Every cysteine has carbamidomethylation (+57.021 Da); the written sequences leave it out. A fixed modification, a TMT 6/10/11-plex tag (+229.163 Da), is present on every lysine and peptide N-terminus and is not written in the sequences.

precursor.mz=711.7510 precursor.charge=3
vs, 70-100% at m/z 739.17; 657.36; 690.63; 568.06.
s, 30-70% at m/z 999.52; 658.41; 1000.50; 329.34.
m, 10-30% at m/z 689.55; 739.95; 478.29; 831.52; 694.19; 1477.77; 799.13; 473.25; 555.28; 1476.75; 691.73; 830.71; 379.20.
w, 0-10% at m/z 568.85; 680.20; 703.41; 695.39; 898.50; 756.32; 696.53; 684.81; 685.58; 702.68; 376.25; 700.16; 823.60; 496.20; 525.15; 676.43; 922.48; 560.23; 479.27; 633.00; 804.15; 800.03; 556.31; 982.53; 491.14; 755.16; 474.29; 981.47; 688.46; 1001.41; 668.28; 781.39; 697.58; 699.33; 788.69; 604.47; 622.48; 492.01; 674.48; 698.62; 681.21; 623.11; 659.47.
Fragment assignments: y1 376.25, y3 560.23, y4 657.36, y4(2+) 329.34, y5 756.32, y5(2+) 379.20, y9(2+) 568.06, b3 555.28, b7 999.52, b10(2+) 633.00, b11(2+) 689.55, b12 1476.75, b12(2+) 739.17, y7-H2O 922.48, b7-H2O 981.47, b3 13C 556.31, y4 13C 658.41, b7 13C 1000.50
Sequence: EPVPM(+15.99)SLPPALVPPSK
Estimated probability: 90%
Alternatives: none
Elemental formula: C93[13C]8H167N19[15N]2O26S
Calculated monoisotopic mass: 2132.2321 Da
Error: -0.4 ppm
Explained intensity: 56%
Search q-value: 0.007
From protein: Epidermal growth factor receptor substrate 15 (Eps15, P42567)
Protein positions: 199-214
Observed mass: 2132.231 Da

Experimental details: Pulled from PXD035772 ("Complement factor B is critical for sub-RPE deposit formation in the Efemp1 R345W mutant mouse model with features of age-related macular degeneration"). Sample organism: Mus musculus. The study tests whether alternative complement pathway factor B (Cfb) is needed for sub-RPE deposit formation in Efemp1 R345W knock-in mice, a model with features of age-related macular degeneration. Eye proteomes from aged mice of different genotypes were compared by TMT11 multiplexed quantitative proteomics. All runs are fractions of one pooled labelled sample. The sample was digested using trypsin. How were the spectra acquired? On Orbitrap Fusion Lumos, using CID. Fragment tolerance: 0.5 m/z.